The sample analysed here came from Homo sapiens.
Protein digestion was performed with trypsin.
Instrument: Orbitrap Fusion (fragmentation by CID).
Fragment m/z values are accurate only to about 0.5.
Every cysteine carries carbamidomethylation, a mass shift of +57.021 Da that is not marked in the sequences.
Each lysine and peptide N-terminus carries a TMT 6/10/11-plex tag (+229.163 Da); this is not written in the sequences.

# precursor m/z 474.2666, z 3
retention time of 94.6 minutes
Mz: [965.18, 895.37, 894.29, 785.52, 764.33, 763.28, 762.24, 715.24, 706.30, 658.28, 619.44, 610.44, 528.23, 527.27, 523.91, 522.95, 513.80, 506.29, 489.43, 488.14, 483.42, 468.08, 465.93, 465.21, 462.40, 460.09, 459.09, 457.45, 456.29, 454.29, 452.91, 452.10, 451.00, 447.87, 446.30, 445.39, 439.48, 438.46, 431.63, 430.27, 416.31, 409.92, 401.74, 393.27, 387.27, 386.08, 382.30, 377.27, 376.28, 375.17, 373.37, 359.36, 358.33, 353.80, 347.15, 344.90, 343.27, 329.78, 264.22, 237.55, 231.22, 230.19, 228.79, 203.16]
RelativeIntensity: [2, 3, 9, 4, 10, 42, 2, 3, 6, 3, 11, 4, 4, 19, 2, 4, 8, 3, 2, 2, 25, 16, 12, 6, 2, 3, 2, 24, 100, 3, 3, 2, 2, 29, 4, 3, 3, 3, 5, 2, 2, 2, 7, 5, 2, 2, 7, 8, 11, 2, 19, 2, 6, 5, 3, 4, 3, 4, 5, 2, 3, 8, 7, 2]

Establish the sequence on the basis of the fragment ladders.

A neutral mass of 1419.778 Da follows from the precursor at m/z 474.2666 with charge 3+.

The y-ion series, read from the C-terminus, with a start of 19.018 (water plus a proton):
y? 456.29: +437.27 = an unread stretch
y? 527.27: +70.98 = A
y? 715.24: +187.97 = a gap that may be G + M, or S + T (this step gives no order)
Between the last y ion and the whole peptide (MH+): 705.55 = an unread stretch

We read the b series from the N-terminus, starting from a proton (1.007):
b1 343.27: +342.26 = L/I with the terminal +229.16
b2 506.29: +163.02 = Y
b3 619.44: +113.15 = L/I
b4 706.30: +86.86 = S
b5 763.28: +56.98 = G
b6 894.29: +131.01 = M

The steps fix LYLSGMA(437.27 Da), where a mass stands for residues that they leave open. Mass does not tell L from I, so L stands for either.

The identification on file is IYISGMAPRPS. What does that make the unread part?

437.27 Da is PRPS, whose residues add up to 437.239.
Peptide mass: 1419.775 Da (calculated).

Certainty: 0.99
Peak labels: y4+ 456.29 | b5+ 763.28 | b6++ 447.87 | b7++ 483.42 | y4+ isotope 457.45 | b5-H2O++ 373.37 | y5+ 527.27 | b3+ 619.44 | b5+ isotope 764.33 | b6+ 894.29 | y8++ 401.74 | y7++ 358.33 | b4+ 706.30 | y5++ 264.22 | y5+ isotope 528.23 | y6++ 329.78 | b1+ 343.27 | b2+ 506.29 | y7+ 715.24 | b6+ isotope 895.37